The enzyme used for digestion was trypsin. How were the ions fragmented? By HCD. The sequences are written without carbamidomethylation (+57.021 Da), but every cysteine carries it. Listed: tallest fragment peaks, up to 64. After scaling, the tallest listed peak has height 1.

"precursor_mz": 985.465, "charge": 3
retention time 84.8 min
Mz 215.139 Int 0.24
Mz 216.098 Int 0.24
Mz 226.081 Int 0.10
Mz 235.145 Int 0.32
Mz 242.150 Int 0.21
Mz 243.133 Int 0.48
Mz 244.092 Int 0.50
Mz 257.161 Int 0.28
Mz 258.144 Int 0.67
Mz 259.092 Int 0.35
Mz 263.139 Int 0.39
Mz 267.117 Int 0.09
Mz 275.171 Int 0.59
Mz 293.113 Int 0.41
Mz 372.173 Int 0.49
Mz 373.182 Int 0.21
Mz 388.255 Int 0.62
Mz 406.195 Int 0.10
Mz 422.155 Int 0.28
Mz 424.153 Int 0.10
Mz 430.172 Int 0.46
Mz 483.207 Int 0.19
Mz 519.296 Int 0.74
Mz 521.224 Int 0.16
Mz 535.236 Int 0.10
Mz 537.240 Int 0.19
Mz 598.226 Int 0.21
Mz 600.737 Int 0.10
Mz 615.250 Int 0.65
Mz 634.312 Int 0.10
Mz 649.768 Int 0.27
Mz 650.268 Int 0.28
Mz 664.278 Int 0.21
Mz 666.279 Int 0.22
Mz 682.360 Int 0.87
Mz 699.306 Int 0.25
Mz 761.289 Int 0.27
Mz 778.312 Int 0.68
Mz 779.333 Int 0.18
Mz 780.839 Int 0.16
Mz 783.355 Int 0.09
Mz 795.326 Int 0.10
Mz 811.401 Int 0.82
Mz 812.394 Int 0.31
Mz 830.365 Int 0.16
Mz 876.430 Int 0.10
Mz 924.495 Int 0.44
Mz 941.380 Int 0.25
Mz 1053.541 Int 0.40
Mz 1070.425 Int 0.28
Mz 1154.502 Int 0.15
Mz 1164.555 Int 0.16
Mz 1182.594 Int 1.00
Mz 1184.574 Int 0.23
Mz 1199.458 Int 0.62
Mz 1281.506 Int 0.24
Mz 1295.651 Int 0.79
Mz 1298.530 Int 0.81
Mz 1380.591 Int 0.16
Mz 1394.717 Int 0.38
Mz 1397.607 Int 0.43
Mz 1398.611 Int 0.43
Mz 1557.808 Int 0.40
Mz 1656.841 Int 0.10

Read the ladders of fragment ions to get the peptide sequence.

The precursor is at m/z 985.465, its charge is 3+, and its neutral mass is 2953.373 Da.

Beginning at water plus a proton (19.018), read the y ions from the C-terminus:
y2 275.171: +256.153 = tentatively K + Q, order unknown
y3 388.255: +113.084 = L/I
y4 519.296: +131.041 = M
y5 682.360: +163.064 = Y
y6 811.401: +129.041 = E
y7 924.495: +113.094 = L/I
y8 1053.541: +129.046 = E
y10 1295.651: +242.110 = tentatively E + L/I, or N + Q, order unknown
y11 1394.717: +99.066 = V
y13 1656.841: +262.124 = tentatively V + Y, order unknown
Difference between MH+ and the last y ion: 1297.54 = a stretch that the mass alone does not identify

b ions: N-terminus first, starting mass one proton (1.007):
b2 244.092: +243.085 = tentatively D + Q, or E + N, or G + W, order unknown
b3 430.172: +186.080 = W
b5 615.250: +185.078 = tentatively A + N, or G + Q, order unknown
b6 778.312: +163.062 = Y
b7 941.380: +163.068 = Y
b8 1070.425: +129.045 = E
b9 1199.458: +129.033 = E
b10 1298.530: +99.072 = V
b11 1397.607: +99.077 = V

Joining the ladders at b 1397.607 and y 1394.717: 163.06 = Y

Putting the steps together: <243.085>W<185.078>YYEEVVYV<242.110>ELEYML<256.153>. This is not a full sequence. L is written for L/I.

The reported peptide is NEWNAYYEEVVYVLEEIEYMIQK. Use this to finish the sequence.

The gap of 243.085 is NE, calculated 243.086.
The gap of 185.078 is NA, calculated 185.080.
The gap of 242.110 is LE, calculated 242.127.
The gap of 256.153 is QK, calculated 256.154.
Peptide mass: 2953.373 Da (calculated).

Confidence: almost certain
Ion assignments:
int LE-CO 215.139
a2 216.098
b2-H2O 226.081
int VY-CO 235.145
int IQ 242.150
int LE 243.133
b2 244.092
y2-H2O 257.161
y2-NH3 258.144
int EE 259.092
int VY 263.139
y2 275.171
int YE 293.113
int LEE 372.173
y3 388.255
int IEY 406.195
int YEE 422.155
int EYM 424.153
b3 430.172
y4 519.296
int YEEV 521.224
int EIEY 535.236
int IEYM 537.240
b5-NH3 598.226
b5 615.250
y5 682.360
b6-NH3 761.289
b6 778.312
y6 811.401
y7 924.495
b7 941.380
y8 1053.541
b8 1070.425
y9-H2O 1164.555
b9 1199.458
b10-NH3 1281.506
y10 1295.651
b10 1298.530
b11-NH3 1380.591
y11 1394.717
b11 1397.607
b11 13C 1398.611
y12 1557.808
y13 1656.841